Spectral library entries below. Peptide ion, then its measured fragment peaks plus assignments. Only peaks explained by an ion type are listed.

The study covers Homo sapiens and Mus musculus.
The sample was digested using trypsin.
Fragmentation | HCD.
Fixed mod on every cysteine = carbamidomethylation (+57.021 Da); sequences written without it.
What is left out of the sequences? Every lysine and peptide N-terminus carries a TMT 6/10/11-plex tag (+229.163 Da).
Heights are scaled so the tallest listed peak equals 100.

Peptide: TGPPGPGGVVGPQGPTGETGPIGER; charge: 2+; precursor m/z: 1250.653
m/z 155.081 height 8 id int(GP)
m/z 175.118 height 31 id y1
m/z 230.169 height 100 id whole tag
m/z 303.223 height 27 id a1
m/z 311.172 height 7 id int(PGGV)
m/z 331.217 height 47 id b1
m/z 360.243 height 11 id a2
m/z 361.183 height 20 id y3
m/z 388.239 height 89 id b2
m/z 463.229 height 8 id int(PPGPGG)
m/z 465.244 height 9 id int(PGPGGV)
m/z 485.292 height 36 id b3
m/z 571.320 height 16 id y5
m/z 611.369 height 9 id a5
m/z 628.339 height 22 id y6
m/z 639.365 height 32 id b5
m/z 729.388 height 41 id y7
m/z 793.434 height 11 id b7
m/z 850.462 height 27 id b8
m/z 915.452 height 11 id y9
m/z 921.536 height 22 id a9
m/z 949.531 height 37 id b9
m/z 1048.596 height 31 id b10
m/z 1105.619 height 13 id b11
m/z 1106.616 height 14 id b11 13C
m/z 1113.558 height 16 id y11
m/z 1170.573 height 21 id y12
m/z 1242.147 height 28 id prec-NH3++
m/z 1330.729 height 6 id b13
m/z 1395.693 height 19 id y14
m/z 1396.690 height 29 id y14 13C
m/z 1452.704 height 38 id y15
m/z 1453.710 height 60 id y15 13C
m/z 1551.773 height 21 id y16
m/z 1552.776 height 24 id y16 13C
m/z 1861.927 height 11 id y20
m/z 1862.936 height 23 id y20 13C
Estimated confidence: 99%

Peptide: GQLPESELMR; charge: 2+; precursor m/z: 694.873
m/z 158.092 height 12 id y1-NH3
m/z 175.118 height 81 id y1
m/z 227.102 height 12 id int(PE)
m/z 230.169 height 100 id whole tag
m/z 259.196 height 9 id a1
m/z 287.190 height 30 id b1
m/z 289.131 height 20 id y2-NH3
m/z 330.164 height 10 id int(SEL)
m/z 387.254 height 37 id a2
m/z 415.249 height 87 id b2
m/z 419.242 height 33 id y3
m/z 443.178 height 11 id int(PESE)
m/z 500.338 height 38 id a3
m/z 528.333 height 95 id b3
m/z 556.261 height 12 id int(PESEL)
m/z 635.316 height 41 id y5
m/z 686.363 height 16 id prec-NH3++
m/z 726.432 height 10 id a5
m/z 754.426 height 31 id b5
m/z 841.461 height 21 id b6
m/z 844.380 height 13 id y7-NH3
m/z 861.408 height 63 id y7
m/z 942.502 height 17 id a7
m/z 952.482 height 9 id b7-H2O
m/z 970.500 height 60 id b7
m/z 974.494 height 20 id y8
m/z 1083.583 height 21 id b8
Estimated confidence: 99%

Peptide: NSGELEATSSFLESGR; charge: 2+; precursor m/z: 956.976
m/z 120.080 height 17 id imm F
m/z 158.092 height 21 id y1-NH3
m/z 175.119 height 40 id y1
m/z 215.113 height 11 id y2-NH3
m/z 230.170 height 100 id whole tag
m/z 232.140 height 11 id y2
m/z 243.134 height 14 id int(EL)
m/z 302.145 height 20 id y3-NH3
m/z 316.218 height 28 id a1
m/z 319.172 height 74 id y3
m/z 344.213 height 64 id b1
m/z 403.250 height 23 id a2
m/z 431.245 height 30 id b2
m/z 448.216 height 14 id y4
m/z 488.266 height 21 id b3
m/z 561.300 height 12 id y5
m/z 589.315 height 34 id a4
m/z 600.284 height 8 id b4-NH3
m/z 617.310 height 81 id b4
m/z 702.399 height 8 id a5
m/z 708.369 height 9 id y6
m/z 730.394 height 36 id b5
m/z 795.399 height 11 id y7
m/z 831.441 height 11 id a6
m/z 859.436 height 48 id b6
m/z 882.432 height 14 id y8
m/z 930.472 height 28 id b7
m/z 983.476 height 11 id y9
m/z 1031.522 height 11 id b8
m/z 1054.517 height 26 id y10
m/z 1183.561 height 14 id y11
m/z 1187.570 height 11 id b10-H2O
m/z 1205.596 height 10 id b10
m/z 1206.594 height 13 id b10 13C
m/z 1296.645 height 13 id y12
m/z 1335.639 height 8 id b11-NH3
m/z 1569.748 height 8 id y15
Estimated confidence: 99%

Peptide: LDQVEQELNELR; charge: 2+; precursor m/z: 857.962
m/z 158.092 height 12 id y1-NH3
m/z 175.119 height 57 id y1
m/z 228.134 height 5 id int(QV)
m/z 230.170 height 100 id whole tag
m/z 240.098 height 8 id int(EQ-H2O)
m/z 244.093 height 16 id int(DQ)
m/z 258.108 height 13 id int(EQ)
m/z 271.176 height 12 id y2-NH3
m/z 288.203 height 60 id y2
m/z 315.260 height 29 id a1
m/z 343.255 height 29 id b1
m/z 357.177 height 13 id int(QVE)
m/z 417.246 height 5 id y3
m/z 458.281 height 92 id b2
m/z 514.263 height 10 id y4-NH3
m/z 531.290 height 9 id y4
m/z 558.345 height 9 id a3
m/z 586.340 height 43 id b3
m/z 644.374 height 23 id y5
m/z 657.413 height 10 id a4
m/z 685.408 height 28 id b4
m/z 814.450 height 28 id b5
m/z 901.474 height 14 id y7
m/z 902.476 height 16 id y7 13C
m/z 942.508 height 14 id b6
m/z 1030.515 height 11 id y8
m/z 1071.551 height 19 id b7
m/z 1129.582 height 6 id y9
m/z 1184.633 height 5 id b8
m/z 1240.626 height 14 id y10-NH3
m/z 1257.642 height 14 id y10
m/z 1372.670 height 7 id y11
Estimated confidence: 99%

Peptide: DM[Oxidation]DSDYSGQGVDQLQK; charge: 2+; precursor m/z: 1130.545
m/z 230.169 height 100 id whole tag
m/z 317.201 height 31 id a1
m/z 345.197 height 40 id b1
m/z 376.275 height 63 id y1
m/z 487.312 height 8 id y2-NH3
m/z 504.333 height 35 id y2
m/z 543.260 height 47 id b3-CH4SO
m/z 607.263 height 15 id b3
m/z 617.416 height 19 id y3
m/z 728.449 height 19 id y4-NH3
m/z 745.316 height 84 id b5-CH4SO
m/z 745.476 height 47 id y4
m/z 809.316 height 18 id b5
m/z 860.499 height 27 id y5
m/z 908.378 height 21 id b6-CH4SO
m/z 995.409 height 14 id b7-CH4SO
m/z 1016.591 height 18 id y7
m/z 1098.539 height 77 id prec-CH4SO++
m/z 1201.679 height 14 id y9
m/z 1288.696 height 13 id y10
m/z 1579.673 height 11 id b13-CH4SO
m/z 1653.833 height 13 id y13
Estimated confidence: 99%

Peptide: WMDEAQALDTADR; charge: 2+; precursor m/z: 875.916
m/z 112.087 height 4 id imm R-NH3
m/z 158.092 height 6 id y1-NH3
m/z 175.119 height 84 id y1
m/z 200.101 height 7 id int(AQ)
m/z 230.170 height 100 id whole tag
m/z 245.076 height 4 id int(DE)
m/z 273.120 height 13 id y2-NH3
m/z 288.120 height 5 id int(DTA)
m/z 290.148 height 4 id y2
m/z 361.184 height 7 id y3
m/z 388.255 height 15 id a1
m/z 416.249 height 39 id b1
m/z 462.230 height 99 id y4
m/z 519.293 height 5 id a2
m/z 547.289 height 15 id b2
m/z 560.233 height 4 id y5-NH3
m/z 577.255 height 9 id y5
m/z 662.316 height 54 id b3
m/z 761.379 height 7 id y7
m/z 763.358 height 8 id a4
m/z 791.357 height 36 id b4
m/z 834.398 height 7 id a5
m/z 862.392 height 25 id b5
m/z 866.917 height 6 id prec-H2O++
m/z 867.404 height 5 id prec-NH3++
m/z 960.466 height 16 id y9
m/z 962.461 height 10 id a6
m/z 990.451 height 28 id b6
m/z 1033.495 height 4 id a7
m/z 1061.487 height 21 id b7
m/z 1071.511 height 5 id y10-H2O
m/z 1089.512 height 36 id y10
m/z 1174.567 height 10 id b8
m/z 1204.538 height 14 id y11
m/z 1289.591 height 16 id b9
m/z 1335.572 height 25 id y12
Estimated confidence: 99%